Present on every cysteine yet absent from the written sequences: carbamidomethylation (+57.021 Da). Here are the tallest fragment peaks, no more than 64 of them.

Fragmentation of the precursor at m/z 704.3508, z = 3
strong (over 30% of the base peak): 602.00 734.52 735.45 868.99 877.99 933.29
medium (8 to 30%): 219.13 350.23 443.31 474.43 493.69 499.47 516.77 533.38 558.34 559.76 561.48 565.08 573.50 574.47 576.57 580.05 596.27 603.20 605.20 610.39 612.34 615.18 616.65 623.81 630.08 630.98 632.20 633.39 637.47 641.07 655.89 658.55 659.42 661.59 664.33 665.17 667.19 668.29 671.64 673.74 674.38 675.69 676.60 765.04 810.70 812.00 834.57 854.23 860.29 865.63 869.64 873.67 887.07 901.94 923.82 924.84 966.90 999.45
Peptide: VFQPFFVELTMPYSVIR with a calcium ion in place of two protons (+37.947 Da); the site is not settled [0.90]
Precursor neutral mass: 2110.031 Da
Interpreted peaks: 734.52 = y6, 868.99 = y14²⁺, 933.29 = y15²⁺, 735.45 = y6+i, 516.77 = b8²⁺, 865.63 = y7 or b7, 474.43 = y4, 637.47 = y5, 673.74 = y11²⁺, 573.50 = b9²⁺

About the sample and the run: The sample derives from Ovis aries. The study examines how chronic oral bisphenol S exposure (0 or 50 µg/kg/day) affects the granulosa cell proteome of ewes on restricted or well-fed diets, in a 2x2 design with 4 pooled biological replicates per group. Digestion: trypsin. Measurements were performed with LTQ Orbitrap Velos as the instrument. Fragment masses are of low resolution, good to about 0.5 m/z.